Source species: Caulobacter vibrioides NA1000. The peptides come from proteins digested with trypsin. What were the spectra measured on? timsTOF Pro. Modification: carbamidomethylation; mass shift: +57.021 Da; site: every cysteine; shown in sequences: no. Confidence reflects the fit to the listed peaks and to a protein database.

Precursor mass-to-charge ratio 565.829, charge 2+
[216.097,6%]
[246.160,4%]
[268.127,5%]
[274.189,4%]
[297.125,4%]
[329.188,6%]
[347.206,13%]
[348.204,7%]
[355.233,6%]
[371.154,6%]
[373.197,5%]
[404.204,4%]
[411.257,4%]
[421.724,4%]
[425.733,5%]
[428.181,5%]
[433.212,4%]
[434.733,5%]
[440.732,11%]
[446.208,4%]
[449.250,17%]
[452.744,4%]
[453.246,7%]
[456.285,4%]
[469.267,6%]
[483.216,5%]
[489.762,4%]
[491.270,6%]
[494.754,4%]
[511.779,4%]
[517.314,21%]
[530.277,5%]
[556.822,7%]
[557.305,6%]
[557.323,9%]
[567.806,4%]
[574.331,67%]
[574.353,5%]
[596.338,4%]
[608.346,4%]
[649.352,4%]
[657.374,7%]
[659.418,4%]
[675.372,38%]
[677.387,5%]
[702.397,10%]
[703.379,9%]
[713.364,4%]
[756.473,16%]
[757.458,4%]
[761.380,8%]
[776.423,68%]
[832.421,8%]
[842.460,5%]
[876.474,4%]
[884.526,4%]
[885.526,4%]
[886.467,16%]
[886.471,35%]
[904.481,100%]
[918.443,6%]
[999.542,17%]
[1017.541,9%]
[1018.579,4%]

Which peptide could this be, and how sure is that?
LIQTTGGLTAR (99%)

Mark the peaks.
216.097 int(TGG)
246.160 y2
329.188 y3-H2O
347.206 y3
355.233 b3
452.744 y9++
456.285 b4
517.314 y5
556.822 parent-H2O++
557.305 y6-NH3
557.323 b5
574.331 y6
596.338 b6-H2O
657.374 y7-H2O
675.372 y7
776.423 y8
886.471 y9-H2O
904.481 y9
999.542 y10-H2O

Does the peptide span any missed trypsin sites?
The peptide contains none.